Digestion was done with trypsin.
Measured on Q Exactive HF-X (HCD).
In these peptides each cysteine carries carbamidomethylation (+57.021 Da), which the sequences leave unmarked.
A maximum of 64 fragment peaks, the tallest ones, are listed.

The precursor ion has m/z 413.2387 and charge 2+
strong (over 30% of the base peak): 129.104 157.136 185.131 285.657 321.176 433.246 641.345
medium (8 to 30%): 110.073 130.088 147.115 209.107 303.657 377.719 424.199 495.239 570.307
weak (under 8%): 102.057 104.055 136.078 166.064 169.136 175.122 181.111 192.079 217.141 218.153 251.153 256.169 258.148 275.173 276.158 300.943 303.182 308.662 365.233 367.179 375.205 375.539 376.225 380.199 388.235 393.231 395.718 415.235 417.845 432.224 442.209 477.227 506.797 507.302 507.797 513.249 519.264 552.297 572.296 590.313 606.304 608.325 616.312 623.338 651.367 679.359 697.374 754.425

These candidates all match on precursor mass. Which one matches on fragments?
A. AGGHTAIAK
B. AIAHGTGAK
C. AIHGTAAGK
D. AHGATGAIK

Option B, AIAHGTGAK.

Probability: 0.99
Matched peaks: 110.073 H immonium | 129.104 y1-H2O | 130.088 y1-NH3 | 147.115 y1 | 157.136 a2 | 181.111 AH-CO internal | 185.131 b2 | 209.107 AH internal | 218.153 y2 | 256.169 b3 | 258.148 y3-NH3 | 275.173 y3 | 285.657 y6++ | 321.176 y7++ | 365.233 a4 | 367.179 AHGT internal | 376.225 y4 | 377.719 y8++ | 393.231 b4 | 415.235 y5-H2O | 433.246 y5 | 552.297 y6-H2O | 570.307 y6 | 590.313 b7-H2O | 608.325 b7 | 623.338 y7-H2O | 641.345 y7 | 651.367 a8 | 679.359 b8 | 754.425 y8